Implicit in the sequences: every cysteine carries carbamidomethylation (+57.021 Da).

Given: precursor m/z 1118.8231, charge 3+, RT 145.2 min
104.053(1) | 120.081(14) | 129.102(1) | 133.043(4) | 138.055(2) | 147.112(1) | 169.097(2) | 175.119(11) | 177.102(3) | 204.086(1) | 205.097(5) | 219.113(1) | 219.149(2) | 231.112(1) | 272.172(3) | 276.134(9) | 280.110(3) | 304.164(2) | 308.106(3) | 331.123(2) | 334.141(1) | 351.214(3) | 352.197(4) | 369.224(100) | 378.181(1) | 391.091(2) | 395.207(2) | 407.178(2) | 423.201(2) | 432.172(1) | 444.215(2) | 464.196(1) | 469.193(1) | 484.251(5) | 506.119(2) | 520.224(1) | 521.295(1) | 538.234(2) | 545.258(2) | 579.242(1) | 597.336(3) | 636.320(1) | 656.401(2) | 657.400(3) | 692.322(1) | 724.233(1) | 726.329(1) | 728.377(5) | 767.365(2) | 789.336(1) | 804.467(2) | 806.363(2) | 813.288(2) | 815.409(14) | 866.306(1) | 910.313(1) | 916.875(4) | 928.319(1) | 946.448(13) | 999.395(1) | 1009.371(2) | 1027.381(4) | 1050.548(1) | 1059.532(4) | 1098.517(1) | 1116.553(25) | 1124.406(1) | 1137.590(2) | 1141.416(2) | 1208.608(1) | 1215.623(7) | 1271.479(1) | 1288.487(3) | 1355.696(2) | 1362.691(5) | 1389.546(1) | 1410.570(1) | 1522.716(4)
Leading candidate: GFAFDCDDVNFTTDNLCFVGLMSMIDPPR
Match confidence: 99%
Could also be: none
Modifications: only the fixed ones | Calculated monoisotopic mass: 3353.4501 Da | Observed mass: 3353.447 Da | Order not shown by the fragments: G1-F2, C6-D7, T13-L16
Assigned peaks:
175.12	y(1)
272.17	y(2)
369.22	y(3)
484.25	y(4)
597.34	y(5)
728.38	y(6)
815.41	y(7)
946.45	y(8)
1059.53	y(9)
1116.55	y(10)
1215.62	y(11)
1362.69	y(12)
1522.72	y(13)
205.10	b(2)
276.13	b(3)
423.20	b(4)
538.23	b(5)
813.29	b(7)
928.32	b(8)
1027.38	b(9)
1141.42	b(10)
1288.49	b(11)
1389.55	b(12)
351.21	y(3)-H2O
352.20	y(3)-NH3
1098.52	y(19)-H2O++
520.22	b(5)-H2O
1009.37	b(9)-H2O
1124.41	b(10)-NH3
1271.48	b(11)-NH3
177.10	a(2)
395.21	a(4)
219.11	FA internal
280.11	CF-CO internal
304.16	FVG internal
308.11	CF internal
331.12	TDN internal
334.14	AFD internal
391.09	DCD internal
407.18	CFV internal
432.17	TTDN internal
464.20	CFVG internal
506.12	DCDD internal
104.05	imm. M
120.08	imm. F
133.04	imm. C(cam)

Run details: Species of origin: Mus musculus. Experimental condition: genotype: wild type; material: forebrain; extract: integral membrane fraction (carbonate-extracted); time: adult. For digestion, trypsin was used.